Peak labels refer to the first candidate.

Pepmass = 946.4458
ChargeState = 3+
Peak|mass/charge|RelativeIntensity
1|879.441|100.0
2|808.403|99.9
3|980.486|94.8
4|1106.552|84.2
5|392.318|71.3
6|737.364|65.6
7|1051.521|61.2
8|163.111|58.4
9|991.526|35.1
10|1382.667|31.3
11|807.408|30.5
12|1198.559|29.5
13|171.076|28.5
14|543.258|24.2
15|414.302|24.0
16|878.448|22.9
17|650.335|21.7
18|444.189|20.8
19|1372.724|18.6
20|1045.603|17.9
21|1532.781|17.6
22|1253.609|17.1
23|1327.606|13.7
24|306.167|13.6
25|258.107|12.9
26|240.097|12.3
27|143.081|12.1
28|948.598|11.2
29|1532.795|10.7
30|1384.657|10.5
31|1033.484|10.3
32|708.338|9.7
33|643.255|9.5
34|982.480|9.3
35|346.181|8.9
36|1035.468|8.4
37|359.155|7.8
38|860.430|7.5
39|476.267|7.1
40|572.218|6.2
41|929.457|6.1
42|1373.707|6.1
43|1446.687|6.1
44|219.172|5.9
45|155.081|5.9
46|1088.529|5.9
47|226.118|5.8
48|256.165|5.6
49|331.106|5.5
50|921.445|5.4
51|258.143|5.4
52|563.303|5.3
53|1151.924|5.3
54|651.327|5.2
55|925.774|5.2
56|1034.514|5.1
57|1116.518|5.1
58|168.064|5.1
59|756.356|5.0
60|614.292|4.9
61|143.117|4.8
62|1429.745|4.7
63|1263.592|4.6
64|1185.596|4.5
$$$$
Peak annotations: 143.081 (int(AA)) | 240.097 (int(EQ-H2O)) | 258.107 (int(EQ)) | 258.143 (b2) | 476.267 (y4) | 563.303 (y5) | 650.335 (y6) | 708.338 (b5) | 737.364 (y7) | 807.408 (b6) | 808.403 (y8) | 860.430 (b7-H2O) | 878.448 (b7) | 879.441 (y9) | 980.486 (y10) | 991.526 (b8) | 1051.521 (y11) | 1088.529 (b9-H2O) | 1106.552 (b9) | 1198.559 (y12) | 1253.609 (b10) | 1327.606 (y13) | 1382.667 (b11)
What it could be:
  EKLC(pam)YVALDFEQEM(ox)ATAASSSSLEK	0.70
Measured neutral mass: 2836.316 Da

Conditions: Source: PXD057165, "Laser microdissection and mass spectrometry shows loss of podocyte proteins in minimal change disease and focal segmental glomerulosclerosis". Source species: Homo sapiens. Recorded for this sample: material: kidney glomeruli (laser-microdissected, FFPE biopsy); clinical group: primary focal segmental glomerulosclerosis. Proteins were proteolysed with trypsin. Tandem mass spectra were obtained on Q Exactive.